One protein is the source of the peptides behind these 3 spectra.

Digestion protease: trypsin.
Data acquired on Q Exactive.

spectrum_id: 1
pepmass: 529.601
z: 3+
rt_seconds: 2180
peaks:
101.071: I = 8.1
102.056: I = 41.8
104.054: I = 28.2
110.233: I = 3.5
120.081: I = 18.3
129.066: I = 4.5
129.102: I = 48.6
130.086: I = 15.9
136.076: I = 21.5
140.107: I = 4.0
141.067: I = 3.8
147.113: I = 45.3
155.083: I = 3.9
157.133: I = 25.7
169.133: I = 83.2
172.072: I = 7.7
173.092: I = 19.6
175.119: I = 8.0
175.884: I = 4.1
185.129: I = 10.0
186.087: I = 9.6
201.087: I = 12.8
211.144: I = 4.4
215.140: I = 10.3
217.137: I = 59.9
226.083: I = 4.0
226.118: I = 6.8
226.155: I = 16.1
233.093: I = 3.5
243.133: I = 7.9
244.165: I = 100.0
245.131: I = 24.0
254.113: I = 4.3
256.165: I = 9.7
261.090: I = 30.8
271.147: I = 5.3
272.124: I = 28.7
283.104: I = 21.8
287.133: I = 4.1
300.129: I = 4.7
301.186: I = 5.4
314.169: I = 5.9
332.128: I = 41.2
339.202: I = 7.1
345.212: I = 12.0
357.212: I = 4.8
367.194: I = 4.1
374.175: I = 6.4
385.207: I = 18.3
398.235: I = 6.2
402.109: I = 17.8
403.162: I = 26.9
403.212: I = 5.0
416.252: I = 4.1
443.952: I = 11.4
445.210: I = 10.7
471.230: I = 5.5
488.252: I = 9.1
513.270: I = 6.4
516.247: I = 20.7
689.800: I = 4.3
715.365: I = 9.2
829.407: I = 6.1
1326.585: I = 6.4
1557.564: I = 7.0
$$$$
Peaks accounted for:
- y2, 244.165
- a2, 217.137
- y1-H2O, 129.102
- y1, 147.113
- imm E, 102.056
- MEA internal, 332.128
- EAA internal, 272.124
- imm M, 104.054
- MEAA internal, 403.162
- b2, 245.131
- b5, 516.247
- EAAI internal, 385.207
- y2-H2O, 226.155
- y1-NH3, 130.086
- y3, 345.212
- b4, 445.210
- AAI internal, 256.165
- y7, 715.365
- a5, 488.252
- imm Q, 101.071
- b13-NH3, 1326.585
- y5-NH3, 513.270
- b3, 374.175
- y4-H2O, 398.235
- y8, 829.407
- AIE internal, 314.169
- NGQ internal, 300.129
- EAA-H2O internal, 254.113
- NAT internal, 287.133
- y4, 416.252
Peptide: IMEAAIENGQNATPK (99%)

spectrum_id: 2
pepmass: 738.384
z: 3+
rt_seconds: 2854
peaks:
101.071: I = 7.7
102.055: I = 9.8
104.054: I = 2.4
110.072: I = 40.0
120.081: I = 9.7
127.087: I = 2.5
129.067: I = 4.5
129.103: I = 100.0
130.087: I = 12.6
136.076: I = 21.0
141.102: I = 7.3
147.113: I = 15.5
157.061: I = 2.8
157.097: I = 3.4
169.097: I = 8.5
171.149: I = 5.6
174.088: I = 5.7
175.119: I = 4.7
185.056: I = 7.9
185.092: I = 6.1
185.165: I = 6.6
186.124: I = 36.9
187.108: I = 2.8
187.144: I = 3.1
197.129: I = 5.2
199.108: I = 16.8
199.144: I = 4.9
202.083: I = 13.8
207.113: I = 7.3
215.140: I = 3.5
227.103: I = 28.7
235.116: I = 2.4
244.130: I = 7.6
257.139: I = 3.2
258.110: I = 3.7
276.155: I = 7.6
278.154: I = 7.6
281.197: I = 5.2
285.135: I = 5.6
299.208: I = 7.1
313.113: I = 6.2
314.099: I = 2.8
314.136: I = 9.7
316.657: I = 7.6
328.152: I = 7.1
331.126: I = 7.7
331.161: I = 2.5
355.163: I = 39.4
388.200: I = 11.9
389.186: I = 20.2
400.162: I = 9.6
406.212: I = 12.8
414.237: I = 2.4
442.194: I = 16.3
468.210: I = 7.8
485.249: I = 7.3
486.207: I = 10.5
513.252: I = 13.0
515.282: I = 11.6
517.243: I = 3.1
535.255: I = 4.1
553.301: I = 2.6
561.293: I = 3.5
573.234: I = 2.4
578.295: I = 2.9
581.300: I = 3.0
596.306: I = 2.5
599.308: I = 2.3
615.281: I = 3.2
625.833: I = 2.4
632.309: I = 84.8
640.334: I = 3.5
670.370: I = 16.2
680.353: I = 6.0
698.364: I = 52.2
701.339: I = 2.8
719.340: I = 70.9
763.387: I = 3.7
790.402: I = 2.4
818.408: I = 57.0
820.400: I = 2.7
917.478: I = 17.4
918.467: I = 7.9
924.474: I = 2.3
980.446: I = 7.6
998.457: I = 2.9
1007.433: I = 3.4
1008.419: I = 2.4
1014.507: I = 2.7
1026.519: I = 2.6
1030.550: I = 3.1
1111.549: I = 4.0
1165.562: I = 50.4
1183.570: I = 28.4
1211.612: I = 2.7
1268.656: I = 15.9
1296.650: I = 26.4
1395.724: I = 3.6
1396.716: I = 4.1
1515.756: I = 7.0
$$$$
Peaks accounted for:
- y1-H2O, 129.103
- y5, 632.309
- y6, 719.340
- y7, 818.408
- b6, 698.364
- b11-H2O, 1165.562
- imm H, 110.072
- PEQ internal, 355.163
- b2, 186.124
- PE internal, 227.103
- b11, 1183.570
- b12, 1296.650
- y3-NH3, 389.186
- y8, 917.478
- b4-NH3 2+, 199.108
- SPEQ internal, 442.194
- a6, 670.370
- y1, 147.113
- b9 2+, 513.252
- y3, 406.212
- y1-NH3, 130.087
- y3-H2O, 388.200
- imm E, 102.055
- SPE internal, 314.136
- imm F, 120.081
- DFH internal, 400.162
- b2-NH3, 169.097
- imm Q, 101.071
- y2, 278.154
- y5 2+, 316.657
- b3-H2O 2+, 141.102
- PET internal, 328.152
- b3, 299.208
- y14, 1515.756
- SP internal, 185.092
- b6-H2O, 680.353
- VV-CO internal, 171.149
- FH internal, 285.135
- b3-H2O, 281.197
- TL-H2O internal, 197.129
- VV internal, 199.144
- y4, 535.255
- b13 isotope, 1396.716
- EQ internal, 258.110
- b13, 1395.724
- TL internal, 215.140
- SP-CO internal, 157.097
- y5-NH3, 615.281
- FH-CO internal, 257.139
- TL-CO internal, 187.144
- y4-H2O, 517.243
- y9, 1030.550
- VS internal, 187.108
- y6-H2O, 701.339
- y18 2+, 1014.507
- b4, 414.237
- imm M, 104.054
- PETGTL internal, 599.308
- b8, 924.474
Peptide: GKIDFHPETGTLVVSPEQMK (99%)

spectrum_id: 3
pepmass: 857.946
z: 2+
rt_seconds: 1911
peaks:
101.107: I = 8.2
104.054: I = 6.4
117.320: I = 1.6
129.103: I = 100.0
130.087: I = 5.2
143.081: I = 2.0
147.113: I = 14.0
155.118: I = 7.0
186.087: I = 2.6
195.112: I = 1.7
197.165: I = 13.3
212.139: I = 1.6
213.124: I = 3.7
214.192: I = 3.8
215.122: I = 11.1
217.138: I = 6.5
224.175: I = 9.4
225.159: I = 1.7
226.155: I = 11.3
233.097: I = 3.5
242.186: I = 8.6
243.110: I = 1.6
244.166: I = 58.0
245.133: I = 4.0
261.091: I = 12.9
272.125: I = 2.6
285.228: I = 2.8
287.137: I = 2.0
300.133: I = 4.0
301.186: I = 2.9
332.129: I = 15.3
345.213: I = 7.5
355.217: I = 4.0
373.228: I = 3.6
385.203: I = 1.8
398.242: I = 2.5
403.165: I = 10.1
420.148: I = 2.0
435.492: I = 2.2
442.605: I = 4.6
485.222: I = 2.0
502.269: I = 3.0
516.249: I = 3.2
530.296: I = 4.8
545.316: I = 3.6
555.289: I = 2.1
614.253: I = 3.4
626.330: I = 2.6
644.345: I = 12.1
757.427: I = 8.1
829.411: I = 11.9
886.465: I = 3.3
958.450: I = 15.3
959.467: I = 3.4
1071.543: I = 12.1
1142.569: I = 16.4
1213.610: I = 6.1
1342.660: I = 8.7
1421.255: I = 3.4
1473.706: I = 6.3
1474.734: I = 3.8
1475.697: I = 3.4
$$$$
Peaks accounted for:
- y1-H2O, 129.103
- y2, 244.166
- y11, 1142.569
- y9, 958.450
- MEA internal, 332.129
- y1, 147.113
- ME internal, 261.091
- b6, 644.345
- y10, 1071.543
- y8, 829.411
- y2-H2O, 226.155
- MEAA internal, 403.165
- b2-H2O, 224.175
- y13, 1342.660
- b2, 242.186
- a1, 101.107
- b7, 757.427
- y3, 345.213
- IM-CO internal, 217.138
- imm M, 104.054
- y14, 1473.706
- y12, 1213.610
- y1-NH3, 130.087
- y5, 530.296
- b3-H2O, 355.217
- IM internal, 245.133
- a2, 214.192
- b3, 373.228
- ME-CO internal, 233.097
- b8, 886.465
- b4, 502.269
- GQ internal, 186.087
- b6-H2O, 626.330
- EAA internal, 272.125
- y4-H2O, 398.242
- b5-H2O, 555.289
- NAT internal, 287.137
- AA internal, 143.081
- b2-NH3, 225.159
- QN internal, 243.110
Peptide: KIMEAAIENGQNATPK (99%)

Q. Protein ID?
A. Outer membrane protein beta-barrel domain-containing protein (FUT82_05695, A0AAE6M798, Treponema phagedenis).

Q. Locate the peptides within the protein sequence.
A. GKIDFHPETGTLVVSPEQMK (183-202), KIMEAAIENGQNATPK (248-263), IMEAAIENGQNATPK (249-263).

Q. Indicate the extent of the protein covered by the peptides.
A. Covered residues: 36/293 (12%).